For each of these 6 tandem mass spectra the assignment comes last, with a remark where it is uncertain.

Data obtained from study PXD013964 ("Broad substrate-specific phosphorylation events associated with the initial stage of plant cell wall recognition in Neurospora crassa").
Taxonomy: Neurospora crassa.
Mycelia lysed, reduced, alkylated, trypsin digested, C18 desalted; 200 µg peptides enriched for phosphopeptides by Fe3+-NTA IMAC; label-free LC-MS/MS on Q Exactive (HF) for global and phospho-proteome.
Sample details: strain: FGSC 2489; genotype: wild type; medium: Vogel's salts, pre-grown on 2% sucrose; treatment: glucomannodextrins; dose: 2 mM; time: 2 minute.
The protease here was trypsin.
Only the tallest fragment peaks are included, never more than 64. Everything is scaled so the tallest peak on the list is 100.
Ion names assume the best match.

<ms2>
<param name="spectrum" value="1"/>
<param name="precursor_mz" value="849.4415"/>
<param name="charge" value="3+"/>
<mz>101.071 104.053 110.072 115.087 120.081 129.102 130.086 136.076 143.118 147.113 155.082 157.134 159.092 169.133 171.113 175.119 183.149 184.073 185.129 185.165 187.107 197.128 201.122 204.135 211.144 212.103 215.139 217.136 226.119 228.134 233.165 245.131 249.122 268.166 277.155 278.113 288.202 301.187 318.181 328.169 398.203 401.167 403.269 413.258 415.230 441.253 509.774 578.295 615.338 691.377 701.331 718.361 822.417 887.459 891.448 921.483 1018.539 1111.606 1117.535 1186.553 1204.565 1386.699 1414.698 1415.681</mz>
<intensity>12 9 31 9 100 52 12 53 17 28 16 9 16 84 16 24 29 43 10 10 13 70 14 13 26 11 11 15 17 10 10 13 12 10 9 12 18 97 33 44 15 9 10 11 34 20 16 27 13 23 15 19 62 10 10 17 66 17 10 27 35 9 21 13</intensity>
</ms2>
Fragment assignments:
m/z 104.05: imm M
m/z 110.07: imm H
m/z 120.08: imm F
m/z 129.10: y1-H2O
m/z 130.09: y1-NH3
m/z 136.08: imm Y
m/z 143.12: a2
m/z 147.11: y1
m/z 155.08: internal PG
m/z 169.13: internal PV-CO
m/z 171.11: b2
m/z 183.15: internal PI-CO
m/z 187.11: y2-NH3
m/z 197.13: internal PV
m/z 204.14: y2
m/z 211.14: internal PI
m/z 212.10: internal NP
m/z 217.14: internal ML-CO
m/z 245.13: internal ML
m/z 277.16: internal LY
m/z 278.11: internal YN
m/z 301.19: y3
m/z 318.18: b3
m/z 328.17: internal PVM
m/z 398.20: y4-NH3
m/z 413.26: b4-H2O
m/z 415.23: y4
m/z 441.25: internal IPVM
m/z 509.77: y9++
m/z 578.30: y5
m/z 691.38: y6
m/z 718.36: internal PVMLYN
m/z 822.42: y7
m/z 921.48: y8
m/z 1018.54: y9
m/z 1117.54: b10
m/z 1186.55: b11-H2O
m/z 1204.57: b11
m/z 1386.70: a13
m/z 1414.70: b13
Best hit: LGFIVYGHDDSPIIPVMLYNPGK via the M+1 peak, probability 0.99
Calculated mass: 2544.3087 Da | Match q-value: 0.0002 | Protein match: Serine palmitoyltransferase 2 (NCU00447, Q7RXZ7) | Stretches of unproven order: L1-G2, I4-D10, P12-I13

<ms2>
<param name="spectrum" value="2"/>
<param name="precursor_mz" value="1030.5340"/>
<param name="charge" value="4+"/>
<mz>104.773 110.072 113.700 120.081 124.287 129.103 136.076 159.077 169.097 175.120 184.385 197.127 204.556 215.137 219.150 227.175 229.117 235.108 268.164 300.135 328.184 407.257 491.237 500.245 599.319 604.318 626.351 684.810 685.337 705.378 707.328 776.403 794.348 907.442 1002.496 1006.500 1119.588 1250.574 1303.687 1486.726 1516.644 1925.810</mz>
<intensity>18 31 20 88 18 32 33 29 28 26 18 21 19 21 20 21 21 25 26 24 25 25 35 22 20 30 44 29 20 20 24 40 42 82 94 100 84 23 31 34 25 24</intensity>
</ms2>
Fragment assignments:
m/z 110.07: imm H
m/z 120.08: imm F
m/z 136.08: imm Y
m/z 175.12: y1
m/z 197.13: b2-H2O
m/z 215.14: b2
m/z 268.16: b3-H2O
m/z 300.14: internal PAM
m/z 491.24: y4
m/z 604.32: y5
m/z 705.38: y6
m/z 776.40: y7
m/z 1002.50: y9
m/z 1486.73: y13
Best hit: LTAASYTFSAALPAMLAIIASESLHVIQENPEATLGVC[+57.0215]R via the M+3 peak, probability 0.60

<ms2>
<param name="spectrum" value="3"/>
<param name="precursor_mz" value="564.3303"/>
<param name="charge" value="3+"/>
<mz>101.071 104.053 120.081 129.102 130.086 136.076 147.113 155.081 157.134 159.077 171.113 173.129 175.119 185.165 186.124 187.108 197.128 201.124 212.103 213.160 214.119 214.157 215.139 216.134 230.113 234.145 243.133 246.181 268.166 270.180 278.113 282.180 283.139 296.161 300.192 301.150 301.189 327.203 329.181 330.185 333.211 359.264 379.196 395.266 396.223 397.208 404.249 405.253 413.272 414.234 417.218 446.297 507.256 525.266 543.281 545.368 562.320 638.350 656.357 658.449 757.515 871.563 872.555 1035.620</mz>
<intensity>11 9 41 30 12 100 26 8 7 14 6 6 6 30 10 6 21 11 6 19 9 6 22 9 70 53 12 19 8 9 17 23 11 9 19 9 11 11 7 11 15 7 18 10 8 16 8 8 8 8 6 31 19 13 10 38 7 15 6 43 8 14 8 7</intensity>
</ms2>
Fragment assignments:
m/z 101.07: imm Q
m/z 129.10: y1-H2O
m/z 130.09: y1-NH3
m/z 136.08: imm Y
m/z 147.11: y1
m/z 215.14: a2
m/z 243.13: b2
m/z 246.18: y2
m/z 282.18: internal LVS-H2O
m/z 283.14: internal ATQ-H2O
m/z 296.16: b3-H2O
m/z 300.19: internal LVS
m/z 301.15: internal ATQ
m/z 327.20: internal NVL
m/z 359.26: y3
m/z 397.21: b4-H2O
m/z 413.27: internal LVSL
m/z 414.23: internal LATQ
m/z 446.30: y4
m/z 525.27: b5-H2O
m/z 543.28: b5
m/z 545.37: y5
m/z 638.35: b6-H2O
m/z 656.36: b6
m/z 658.45: y6
m/z 757.52: y7
m/z 871.56: y8
Best hit: ELATQIYNVLVSLVK via the M+1 peak, probability 0.95
Calculated mass: 1688.9713 Da | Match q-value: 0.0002 | Protein match: ATP-dependent rRNA helicase spb-4 (spb-4, Q873H9) | Stretches of unproven order: E1-L2, A3-Q5

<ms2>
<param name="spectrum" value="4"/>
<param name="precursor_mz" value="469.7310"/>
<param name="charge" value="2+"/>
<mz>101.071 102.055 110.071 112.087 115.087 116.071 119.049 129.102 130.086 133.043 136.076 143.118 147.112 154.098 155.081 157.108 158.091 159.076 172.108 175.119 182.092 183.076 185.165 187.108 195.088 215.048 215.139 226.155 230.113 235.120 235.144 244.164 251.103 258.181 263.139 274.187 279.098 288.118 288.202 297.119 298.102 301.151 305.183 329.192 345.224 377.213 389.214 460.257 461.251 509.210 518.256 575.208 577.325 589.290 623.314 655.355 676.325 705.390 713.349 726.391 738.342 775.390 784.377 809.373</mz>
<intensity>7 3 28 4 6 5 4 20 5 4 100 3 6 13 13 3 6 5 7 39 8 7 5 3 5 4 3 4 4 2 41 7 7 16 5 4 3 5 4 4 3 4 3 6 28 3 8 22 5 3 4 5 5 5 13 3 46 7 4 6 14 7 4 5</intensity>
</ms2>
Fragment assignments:
m/z 102.06: imm E
m/z 112.09: imm R-NH3
m/z 136.08: imm Y
m/z 157.11: y1-H2O
m/z 158.09: y1-NH3
m/z 159.08: internal SA
m/z 175.12: y1
m/z 187.11: internal VS
m/z 235.14: a2
m/z 263.14: b2
m/z 288.12: internal SAE
m/z 301.15: y2-NH3
m/z 389.21: y3
m/z 518.26: y4
m/z 589.29: y5
m/z 676.33: y6
m/z 775.39: y7
Best hit: YVSAEAE[+14.0157]R, probability 0.90
Calculated mass: 937.4505 Da | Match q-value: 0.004 | Protein match: Large ribosomal subunit protein uL15 (rpl-28, P08978) | Stretches of unproven order: A6-E7

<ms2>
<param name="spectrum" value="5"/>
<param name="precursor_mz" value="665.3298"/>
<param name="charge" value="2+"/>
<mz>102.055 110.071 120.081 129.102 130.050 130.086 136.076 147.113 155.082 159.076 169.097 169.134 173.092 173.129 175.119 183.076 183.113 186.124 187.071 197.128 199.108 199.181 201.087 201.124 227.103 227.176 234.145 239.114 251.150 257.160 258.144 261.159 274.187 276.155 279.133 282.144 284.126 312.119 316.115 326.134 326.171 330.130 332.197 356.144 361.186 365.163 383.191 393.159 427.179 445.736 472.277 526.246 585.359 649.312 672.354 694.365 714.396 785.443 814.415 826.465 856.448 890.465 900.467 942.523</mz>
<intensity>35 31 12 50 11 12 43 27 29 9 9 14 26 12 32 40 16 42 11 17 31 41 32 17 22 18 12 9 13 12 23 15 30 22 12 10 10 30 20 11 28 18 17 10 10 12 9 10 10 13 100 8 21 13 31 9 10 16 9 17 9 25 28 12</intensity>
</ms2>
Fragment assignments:
m/z 102.06: a1
m/z 129.10: y1-H2O
m/z 130.09: y1-NH3
m/z 147.11: y1
m/z 173.09: a2
m/z 183.08: b2-H2O
m/z 201.09: b2
m/z 258.14: y2-H2O
m/z 276.16: y2
m/z 312.12: b3-H2O
m/z 316.12: internal DAE
m/z 326.17: internal PVE
m/z 330.13: b3
m/z 472.28: y4
m/z 585.36: y5
m/z 785.44: y7
m/z 900.47: y8
Best hit: EAEVDAELPVEK via the M+1 peak, probability 0.99
Calculated mass: 1327.6507 Da | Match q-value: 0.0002 | Protein match: AMP-activated protein kinase glycogen-binding domain-containing protein (NCU06247, Q7SBR0) | Stretches of unproven order: E1-A2, A6-E7, P9-V10

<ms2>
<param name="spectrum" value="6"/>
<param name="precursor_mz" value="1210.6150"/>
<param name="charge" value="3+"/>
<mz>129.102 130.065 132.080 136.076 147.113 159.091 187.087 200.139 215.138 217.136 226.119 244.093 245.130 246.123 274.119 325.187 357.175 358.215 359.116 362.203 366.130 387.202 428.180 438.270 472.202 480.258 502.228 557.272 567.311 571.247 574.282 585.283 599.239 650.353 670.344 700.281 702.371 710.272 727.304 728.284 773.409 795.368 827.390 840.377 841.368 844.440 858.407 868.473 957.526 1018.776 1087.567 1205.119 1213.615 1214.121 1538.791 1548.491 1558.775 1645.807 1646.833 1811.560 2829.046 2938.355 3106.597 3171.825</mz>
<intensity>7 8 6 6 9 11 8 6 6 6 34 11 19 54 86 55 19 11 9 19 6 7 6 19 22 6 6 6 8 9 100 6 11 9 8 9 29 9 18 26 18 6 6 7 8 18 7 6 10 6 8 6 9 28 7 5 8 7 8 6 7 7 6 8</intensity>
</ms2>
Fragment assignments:
m/z 129.10: y1-H2O
m/z 147.11: y1
m/z 159.09: imm W
m/z 200.14: internal AK
m/z 215.14: internal IT
m/z 226.12: internal PQ
m/z 244.09: internal NE
m/z 246.12: a2
m/z 274.12: b2
m/z 325.19: internal PQV
m/z 357.18: internal NEL
m/z 359.12: internal DNE
m/z 362.20: y3
m/z 387.20: b3
m/z 428.18: internal PDNT
m/z 438.27: internal PQVL
m/z 472.20: internal LDNE
m/z 502.23: b4
m/z 567.31: internal PQVLE
m/z 574.28: y5
m/z 599.24: b5-NH3
m/z 702.37: y6
m/z 727.30: b6-H2O
m/z 728.28: b6-NH3
m/z 773.41: y7
m/z 840.38: b7-H2O
m/z 841.37: b7-NH3
m/z 844.44: y8
m/z 858.41: b7
m/z 957.53: y9
m/z 1205.12: y23-H2O++
m/z 1214.12: y23++
m/z 1646.83: y16
Best hit: SWLDNELITMPQVLETLSGSQ[+0.9840]SIELAAKPDNTK, probability 0.80 / SWLDNELITMPQ[+0.9840]VLETLSGSQSIELAAKPDNTK, probability 0.05
Protein match: Glutamate synthase [NADH] (en(am)-2, V5IN94)